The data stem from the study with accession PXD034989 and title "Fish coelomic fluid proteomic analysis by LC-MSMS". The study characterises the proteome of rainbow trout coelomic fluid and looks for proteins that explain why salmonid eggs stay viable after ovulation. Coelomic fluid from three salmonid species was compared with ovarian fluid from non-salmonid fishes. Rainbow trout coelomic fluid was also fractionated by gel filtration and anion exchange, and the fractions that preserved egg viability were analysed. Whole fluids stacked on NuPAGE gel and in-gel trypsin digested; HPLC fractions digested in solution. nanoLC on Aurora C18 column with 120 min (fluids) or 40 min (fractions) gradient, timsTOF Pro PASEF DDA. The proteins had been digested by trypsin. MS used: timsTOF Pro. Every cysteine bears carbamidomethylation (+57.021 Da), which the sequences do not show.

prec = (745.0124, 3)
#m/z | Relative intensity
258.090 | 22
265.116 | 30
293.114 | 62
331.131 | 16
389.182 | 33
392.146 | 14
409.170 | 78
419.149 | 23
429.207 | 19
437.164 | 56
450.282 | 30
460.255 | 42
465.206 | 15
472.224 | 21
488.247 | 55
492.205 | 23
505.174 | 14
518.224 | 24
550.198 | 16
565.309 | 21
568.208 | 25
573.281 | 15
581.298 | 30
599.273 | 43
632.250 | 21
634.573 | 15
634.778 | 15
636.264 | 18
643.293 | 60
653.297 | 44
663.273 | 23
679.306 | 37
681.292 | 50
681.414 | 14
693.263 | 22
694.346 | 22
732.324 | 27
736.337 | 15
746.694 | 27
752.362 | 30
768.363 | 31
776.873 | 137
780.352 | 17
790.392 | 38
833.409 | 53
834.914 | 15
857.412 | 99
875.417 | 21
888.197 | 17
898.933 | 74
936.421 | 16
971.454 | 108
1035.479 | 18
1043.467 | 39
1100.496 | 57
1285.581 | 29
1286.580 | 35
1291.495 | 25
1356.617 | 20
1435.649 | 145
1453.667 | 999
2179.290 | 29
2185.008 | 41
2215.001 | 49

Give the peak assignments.
450.282 (y3) | 565.309 (y4) | 694.346 (y5) | 857.412 (y6) | 429.207 (y6++) | 1043.467 (y8) | 1100.496 (y9) | 1285.581 (y11) | 643.293 (y11++) | 1356.617 (y12) | 1453.667 (y13) | 776.873 (y14++) | 833.409 (y15++) | 898.933 (y16++) | 1035.479 (y19++) | 293.114 (b2) | 437.164 (b4) | 568.208 (b5) | 681.292 (b6) | 780.352 (b7) | 634.778 (y11-NH3++) | 1435.649 (y13-H2O) | 768.363 (y14-NH3++) | 419.149 (b4-H2O) | 550.198 (b5-H2O) | 663.273 (b6-H2O) | 265.116 (a2) | 409.170 (a4) | 653.297 (a6) | 752.362 (a7) | 389.182 (internal GSMI) | 392.146 (internal EDF) | 1286.580 (y11 M+1)

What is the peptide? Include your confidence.
YEGSMIVPAGQGADYEDFKR
Reliability: 0.99

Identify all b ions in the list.
b2, b4, b5, b6 and b7.

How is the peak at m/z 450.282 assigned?
m/z 450.282 corresponds to y3, i.e. the last 3 residues (FKR), charge 1+.